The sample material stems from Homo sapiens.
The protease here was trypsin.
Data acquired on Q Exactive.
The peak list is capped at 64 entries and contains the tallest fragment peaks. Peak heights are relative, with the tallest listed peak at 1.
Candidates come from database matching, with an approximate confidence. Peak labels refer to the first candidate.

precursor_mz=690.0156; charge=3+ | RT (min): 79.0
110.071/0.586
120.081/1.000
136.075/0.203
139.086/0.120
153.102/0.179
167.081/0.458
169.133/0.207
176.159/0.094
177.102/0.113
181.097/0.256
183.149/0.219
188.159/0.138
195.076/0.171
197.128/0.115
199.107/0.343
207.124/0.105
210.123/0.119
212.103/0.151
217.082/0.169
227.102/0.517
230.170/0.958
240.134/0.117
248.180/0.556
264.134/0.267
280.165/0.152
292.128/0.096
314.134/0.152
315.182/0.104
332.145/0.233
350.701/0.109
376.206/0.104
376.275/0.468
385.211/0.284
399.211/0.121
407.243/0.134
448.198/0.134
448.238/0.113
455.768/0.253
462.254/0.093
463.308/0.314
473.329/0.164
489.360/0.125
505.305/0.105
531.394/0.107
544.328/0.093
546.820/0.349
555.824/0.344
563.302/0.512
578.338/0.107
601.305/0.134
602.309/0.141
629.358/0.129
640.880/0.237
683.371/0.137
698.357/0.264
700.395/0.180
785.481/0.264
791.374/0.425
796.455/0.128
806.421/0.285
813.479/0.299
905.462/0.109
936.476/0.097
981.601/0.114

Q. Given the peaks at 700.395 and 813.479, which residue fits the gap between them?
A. The match is leucine or isoleucine (L/I): gap 113.084, residue mass 113.084.

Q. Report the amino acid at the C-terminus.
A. The residue is serine (S).

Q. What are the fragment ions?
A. {"y3": 332.145, "b3": 629.358, "b3++": 315.182, "b4": 700.395, "b4++": 350.701, "b5": 813.479, "b5++": 407.243, "b6++": 455.768, "b7++": 505.305, "b8++": 555.824, "b10++": 640.880, "y2-H2O": 217.082, "y3-H2O": 314.134, "b4-NH3": 683.371, "b5-NH3": 796.455, "b8-H2O++": 546.820, "a5": 785.481, "imm(F)": 120.081, "whole tag": 230.170}

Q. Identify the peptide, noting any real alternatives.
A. [+229.1629]-RNEALPVTLGFQT[+79.9663]PES
Probability: 0.99

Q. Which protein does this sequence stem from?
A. Cytoskeleton-associated protein 2-like (CKAP2L, Q8IYA6), residues 730 to 745.

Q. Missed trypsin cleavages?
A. The sequence shows 1: after R1.